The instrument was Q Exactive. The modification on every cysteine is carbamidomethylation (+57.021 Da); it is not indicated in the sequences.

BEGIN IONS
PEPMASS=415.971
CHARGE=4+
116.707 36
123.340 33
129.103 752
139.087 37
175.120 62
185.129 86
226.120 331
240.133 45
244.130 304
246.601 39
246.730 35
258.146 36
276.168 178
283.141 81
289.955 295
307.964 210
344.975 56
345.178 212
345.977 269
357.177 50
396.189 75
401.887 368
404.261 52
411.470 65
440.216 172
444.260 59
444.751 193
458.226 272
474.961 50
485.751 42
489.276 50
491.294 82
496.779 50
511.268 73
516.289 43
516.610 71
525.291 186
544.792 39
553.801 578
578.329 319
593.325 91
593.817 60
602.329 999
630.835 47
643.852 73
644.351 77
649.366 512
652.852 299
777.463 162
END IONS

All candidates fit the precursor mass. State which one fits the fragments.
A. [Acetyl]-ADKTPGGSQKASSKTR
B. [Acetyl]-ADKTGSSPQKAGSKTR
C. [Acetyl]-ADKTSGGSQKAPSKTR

Selected: A, [Acetyl]-ADKTPGGSQKASSKTR. Matched b and y ion counts: 16 for A, 10 for B and 10 for C.

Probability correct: 99%
Annotated peaks: {"175.120": "y1", "244.130": "int(DK)", "276.168": "y2", "345.178": "int(DKT)", "357.177": "b3", "401.887": "y12^3+", "404.261": "y3", "411.470": "prec-H2O^4+", "440.216": "b4-H2O", "444.260": "y8-H2O^2+", "444.751": "y8-NH3^2+", "458.226": "b4", "491.294": "y4", "496.779": "y9^2+", "516.289": "y10-H2O^2+", "516.610": "y15^3+", "525.291": "y10^2+", "544.792": "y11-H2O^2+", "553.801": "y11^2+", "578.329": "y5", "593.325": "y12-H2O^2+", "593.817": "y12-NH3^2+", "602.329": "y12^2+", "643.852": "y13-H2O^2+", "644.351": "y13-H2O^2+ 13C", "649.366": "y6", "652.852": "y13^2+", "777.463": "y7"}